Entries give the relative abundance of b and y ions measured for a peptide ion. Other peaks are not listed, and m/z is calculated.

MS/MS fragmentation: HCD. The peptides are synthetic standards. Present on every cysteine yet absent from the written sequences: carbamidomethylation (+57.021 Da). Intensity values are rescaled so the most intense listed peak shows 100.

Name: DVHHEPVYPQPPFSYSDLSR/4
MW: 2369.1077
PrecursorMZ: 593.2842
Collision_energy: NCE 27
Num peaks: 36
175.119 4 y1
262.151 5 y2
289.151 1 y5++
352.162 2 b3
358.162 7 b6++
358.838 2 b9+++
370.682 5 y6++
375.235 10 y3
401.524 7 b10+++
407.696 10 b7++
433.875 2 b11+++
489.220 24 b4
489.227 24 b8++
490.262 14 y4
536.259 6 y9++
537.754 10 b9++
577.294 41 y5
584.785 100 y10++
601.783 59 b10++
618.263 17 b5
650.309 9 b11++
697.341 2 y12++
698.836 2 b12++
715.316 2 b6
740.357 19 y6
752.367 2 y19+++
772.370 4 b13++
814.384 21 b7
815.886 4 b14++
827.389 32 y7
974.458 12 y8
977.448 36 b8
1071.510 18 y9
1074.500 2 b9
1168.563 6 y10
1202.559 14 b10

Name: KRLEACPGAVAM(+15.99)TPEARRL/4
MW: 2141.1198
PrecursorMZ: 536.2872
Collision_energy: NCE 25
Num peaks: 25
132.102 5 y1
258.174 2 y4++
264.169 1 b4++
299.687 3 b5++
379.703 52 b6++
387.213 4 y10+++
428.229 7 b7++
456.740 11 b8++
462.250 80 y13+++
492.258 14 b9++
495.263 4 y8++
515.594 6 y14+++
527.330 2 b4
530.782 22 y9++
541.792 6 b10++
543.269 1 b15+++
580.316 23 y10++
598.367 3 b5
615.835 19 y11++
644.346 25 y12++
672.016 2 y18+++
692.872 100 y13++
758.398 12 b6
814.400 1 b15++
983.509 2 b9

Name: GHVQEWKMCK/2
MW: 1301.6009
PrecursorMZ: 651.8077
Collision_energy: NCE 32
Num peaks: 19
147.113 5 y1
195.088 100 b2
294.156 33 b3
307.143 23 y2
422.215 7 b4
438.184 16 y3
551.257 10 b5
554.768 2 y8++
566.279 11 y4
578.755 3 b9++
623.297 8 y9++
737.337 7 b6
752.358 13 y5
865.432 3 b7
881.401 12 y6
996.472 4 b8
1009.459 22 y7
1108.528 30 y8
1156.503 2 b9

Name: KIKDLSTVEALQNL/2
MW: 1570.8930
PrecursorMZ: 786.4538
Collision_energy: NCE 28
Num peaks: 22
132.102 2 y1
242.186 2 b2
246.145 9 y2
370.281 1 b3
374.203 7 y3
485.308 2 b4
487.287 2 y4
507.795 2 b9++
543.314 9 b10++
598.392 3 b5
599.856 4 b11++
663.885 7 b12++
685.424 3 b6
687.367 1 y6
720.906 12 b13++
786.436 100 y7
885.540 7 b8
1014.583 6 b9
1085.620 10 b10
1198.704 14 b11
1326.763 5 b12
1330.721 2 y12

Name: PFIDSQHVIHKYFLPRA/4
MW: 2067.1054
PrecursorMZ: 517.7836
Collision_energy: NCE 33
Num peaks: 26
245.128 41 b2
343.209 32 y3
358.213 11 b3
383.716 5 y6++
434.903 26 b11+++
447.763 31 y7++
456.293 26 y4
462.732 6 b8++
473.239 27 b4
489.258 15 b12+++
516.293 25 y8++
532.632 16 y13+++
570.974 15 y14+++
572.835 17 y9++
603.361 91 y5
608.669 39 y15+++
622.369 23 y10++
657.691 33 y16+++
688.330 8 b6
690.899 39 y11++
766.425 100 y6
798.444 29 y13++
855.957 54 y14++
894.520 19 y7
1031.578 13 y8
1144.663 8 y9

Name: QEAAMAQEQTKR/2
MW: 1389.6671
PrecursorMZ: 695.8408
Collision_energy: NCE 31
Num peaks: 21
175.119 22 y1
258.108 36 b2
303.214 5 y2
329.146 32 b3
400.183 25 b4
404.262 14 y3
430.733 6 y7++
496.253 18 y8++
531.223 8 b5
531.772 12 y9++
532.320 17 y4
567.290 45 y10++
602.260 5 b6
631.812 12 y11++
661.363 31 y5
789.421 46 y6
860.458 100 y7
991.499 68 y8
1062.536 42 y9
1133.573 63 y10
1262.616 7 y11

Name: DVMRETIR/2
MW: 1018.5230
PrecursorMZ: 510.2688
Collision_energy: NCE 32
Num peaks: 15
175.119 42 y1
215.103 12 b2
288.203 4 y2
337.701 1 y5++
346.143 1 b3
366.671 1 b6++
389.251 8 y3
403.221 6 y6++
452.755 100 y7++
502.244 13 b4
518.293 10 y4
631.287 5 b5
732.334 13 b6
805.435 1 y6
845.419 15 b7

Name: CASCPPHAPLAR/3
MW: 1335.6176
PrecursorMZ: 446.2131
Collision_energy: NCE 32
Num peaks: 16
175.119 18 y1
228.650 2 y4++
232.075 9 b2
319.107 5 b3
332.698 31 y6++
359.240 2 y3
381.224 40 y7++
429.751 100 y8++
456.293 47 y4
509.766 8 y9++
527.330 31 y5
553.282 6 y10++
588.801 3 y11++
664.389 19 y6
761.442 43 y7
858.494 33 y8

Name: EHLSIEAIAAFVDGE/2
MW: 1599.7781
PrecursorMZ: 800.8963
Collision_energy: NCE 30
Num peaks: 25
148.060 26 y1
205.082 39 y2
267.109 13 b2
320.109 39 y3
380.193 18 b3
390.698 7 b7++
419.177 27 y4
447.240 46 b8++
467.225 11 b4
482.759 100 b9++
518.277 36 b10++
566.246 20 y5
580.309 11 b5
591.811 4 b11++
637.283 5 y6
708.320 7 y7
709.352 24 b6
780.389 79 b7
821.404 1 y8
893.473 65 b8
964.510 55 b9
1035.547 90 b10
1182.615 28 b11
1281.684 7 b12
1396.711 2 b13

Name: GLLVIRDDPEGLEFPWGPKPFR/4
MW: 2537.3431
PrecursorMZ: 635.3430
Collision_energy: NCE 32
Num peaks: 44
171.113 43 b2
175.119 7 y1
284.197 44 b3
322.187 1 y2
322.698 4 y5++
328.852 2 y8+++
351.208 12 y6++
383.265 7 b4
419.240 17 y3
444.248 8 y7++
490.282 1 b9++
492.774 100 y8++
496.349 1 b5
552.956 8 y14+++
554.803 4 b10++
566.309 52 y9++
583.314 1 b11++
630.830 30 y10++
639.856 1 b12++
644.388 18 y5
652.450 1 b6
681.674 6 y17+++
687.372 6 y11++
701.409 28 y6
707.377 1 b19+++
715.883 37 y12++
719.369 36 y18+++
752.392 46 y19+++
767.477 1 b7
780.404 5 y13++
790.086 30 y20+++
828.930 14 y14++
882.504 15 b8
886.444 1 y15++
887.489 14 y7
943.957 1 y16++
984.541 45 y8
996.515 6 b18++
1108.600 5 b10
1131.610 7 y9
1165.621 5 b11
1260.652 3 y10
1430.758 1 y12
1554.816 1 b14

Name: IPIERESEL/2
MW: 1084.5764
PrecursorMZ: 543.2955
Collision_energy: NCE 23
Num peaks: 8
132.102 7 y1
211.144 12 b2
477.748 12 b8++
486.753 100 y8++
762.363 8 y6
875.447 18 y7
954.489 4 b8
972.500 24 y8

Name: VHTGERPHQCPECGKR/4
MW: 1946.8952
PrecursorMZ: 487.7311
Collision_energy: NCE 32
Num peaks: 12
175.119 19 y1
237.135 66 b2
348.177 16 b9+++
360.235 19 y3
373.684 17 y6++
401.521 10 b10+++
520.266 45 y4
537.581 25 y13+++
571.263 100 y14+++
746.361 52 y6
805.867 14 y13++
856.391 11 y14++